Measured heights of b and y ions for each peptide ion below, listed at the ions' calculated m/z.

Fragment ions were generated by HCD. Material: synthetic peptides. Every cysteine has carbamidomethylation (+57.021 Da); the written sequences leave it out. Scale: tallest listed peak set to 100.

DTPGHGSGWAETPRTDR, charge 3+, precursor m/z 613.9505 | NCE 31
- [175.119 16] y(1)+
- [217.082 6] b(2)+
- [373.201 14] y(6)++
- [473.241 4] y(8)++
- [508.215 4] b(5)+
- [594.791 12] y(10)++
- [638.307 20] y(11)++
- [666.818 100] y(12)++
- [725.329 6] b(14)++
- [735.348 24] y(13)++
- [763.858 36] y(14)++
- [812.385 48] y(15)++
- [833.366 4] b(16)++

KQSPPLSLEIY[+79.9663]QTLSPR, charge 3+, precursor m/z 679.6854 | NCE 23
- [175.119 5] y(1)+
- [272.172 53] y(2)+
- [344.193 11] b(3)+
- [351.201 2] y(6)++
- [359.204 100] y(3)+
- [369.711 3] b(7)++
- [426.253 3] b(8)++
- [441.246 3] b(4)+
- [472.288 21] y(4)+
- [490.774 35] b(9)++
- [529.258 46] y(8)++
- [547.316 13] b(10)++
- [573.336 29] y(5)+
- [593.779 14] y(9)++
- [650.321 5] y(10)++
- [651.382 25] b(6)+
- [668.831 14] b(11)++
- [701.394 29] y(6)+
- [732.860 12] b(12)++
- [738.414 18] b(7)+
- [783.384 31] b(13)++
- [839.926 11] b(14)++
- [847.432 9] y(14)++
- [851.499 30] b(8)+
- [883.442 13] b(15)++
- [944.424 63] y(7)+
- [980.541 47] b(9)+
- [1057.508 35] y(8)+
- [1093.625 14] b(10)+
- [1186.550 7] y(9)+
- [1336.655 7] b(11)+

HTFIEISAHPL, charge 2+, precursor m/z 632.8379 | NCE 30
- [132.102 2] y(1)+
- [229.155 100] y(2)+
- [239.114 49] b(2)+
- [366.214 11] y(3)+
- [386.182 6] b(3)+
- [499.266 6] b(4)+
- [518.764 14] b(9)++
- [524.283 6] y(5)+
- [567.291 3] b(10)++
- [628.309 9] b(5)+
- [637.367 4] y(6)+
- [741.393 6] b(6)+
- [766.409 7] y(7)+
- [828.425 3] b(7)+
- [879.493 7] y(8)+
- [899.462 18] b(8)+
- [1026.562 19] y(9)+
- [1036.521 13] b(9)+
- [1127.609 10] y(10)+